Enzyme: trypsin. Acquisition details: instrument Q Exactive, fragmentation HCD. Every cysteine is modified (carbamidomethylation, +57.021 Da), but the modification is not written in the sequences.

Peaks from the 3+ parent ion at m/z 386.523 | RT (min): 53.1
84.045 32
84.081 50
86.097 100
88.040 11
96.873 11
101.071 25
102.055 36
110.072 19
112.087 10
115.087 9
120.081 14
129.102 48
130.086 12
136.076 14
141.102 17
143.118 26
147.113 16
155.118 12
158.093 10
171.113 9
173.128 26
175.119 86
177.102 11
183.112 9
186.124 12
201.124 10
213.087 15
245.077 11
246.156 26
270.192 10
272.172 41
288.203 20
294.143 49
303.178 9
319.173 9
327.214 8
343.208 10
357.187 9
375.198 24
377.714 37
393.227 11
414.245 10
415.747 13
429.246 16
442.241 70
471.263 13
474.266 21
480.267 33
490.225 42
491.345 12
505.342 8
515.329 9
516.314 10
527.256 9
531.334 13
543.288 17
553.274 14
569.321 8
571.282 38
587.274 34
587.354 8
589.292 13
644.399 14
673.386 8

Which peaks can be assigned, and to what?
- 175.119: y1
- 246.156: y2
- 375.198: y3
- 490.225: y4
- 587.274: y5
- 294.143: y5^2
- 270.192: b2
- 327.214: b3
- 442.241: b4
- 571.282: b5
- 158.093: y1-17
- 357.187: y3-18
- 553.274: b5-18
- 414.245: a4
- 543.288: a5
- 84.045: Imm-E-18
- 86.097: Imm-L/I
- 88.040: Imm-D
- 102.055: Imm-E
- 112.087: Imm-R-17

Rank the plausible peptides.
  RLGDEPDEAR - 0.99

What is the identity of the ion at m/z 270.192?
That peak, m/z 270.192, is b2: the first 2 residues (RL), charge 1+.

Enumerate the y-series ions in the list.
y1, y2, y3, y4 and y5.

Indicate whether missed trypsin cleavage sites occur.
Uncut after R1; total 1.